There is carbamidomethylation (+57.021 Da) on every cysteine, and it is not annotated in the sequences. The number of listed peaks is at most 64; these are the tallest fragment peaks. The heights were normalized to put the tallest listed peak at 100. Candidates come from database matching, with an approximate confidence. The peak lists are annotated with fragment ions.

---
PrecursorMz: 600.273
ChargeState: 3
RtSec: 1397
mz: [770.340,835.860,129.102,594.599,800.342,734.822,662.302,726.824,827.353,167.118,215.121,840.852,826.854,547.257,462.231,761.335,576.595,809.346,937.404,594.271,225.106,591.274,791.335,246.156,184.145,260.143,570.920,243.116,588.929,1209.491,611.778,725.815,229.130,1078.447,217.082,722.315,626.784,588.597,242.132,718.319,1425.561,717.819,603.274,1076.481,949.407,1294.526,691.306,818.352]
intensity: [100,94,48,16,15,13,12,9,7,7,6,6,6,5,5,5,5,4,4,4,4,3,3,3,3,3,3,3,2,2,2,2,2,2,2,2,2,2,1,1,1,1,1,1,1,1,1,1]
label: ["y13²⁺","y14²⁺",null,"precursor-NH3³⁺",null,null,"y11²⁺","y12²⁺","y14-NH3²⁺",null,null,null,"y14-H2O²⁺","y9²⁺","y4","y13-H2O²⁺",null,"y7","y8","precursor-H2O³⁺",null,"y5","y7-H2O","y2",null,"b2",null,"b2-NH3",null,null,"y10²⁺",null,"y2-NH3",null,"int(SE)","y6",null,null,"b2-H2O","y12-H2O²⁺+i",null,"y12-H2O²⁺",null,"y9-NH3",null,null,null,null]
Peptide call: KMSETERQSMESERA - 99%
Chemical formula: C69H119N23O29S2 | Monoisotopic mass: 1797.7985 Da | Neutral mass: 1797.797 Da | Order not shown by the fragments: S12-E13, R14-A15

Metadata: Digestion was done with Asp-N. The peptide ions were fragmented by HCD; the mass spectrometer was Orbitrap Exploris 480.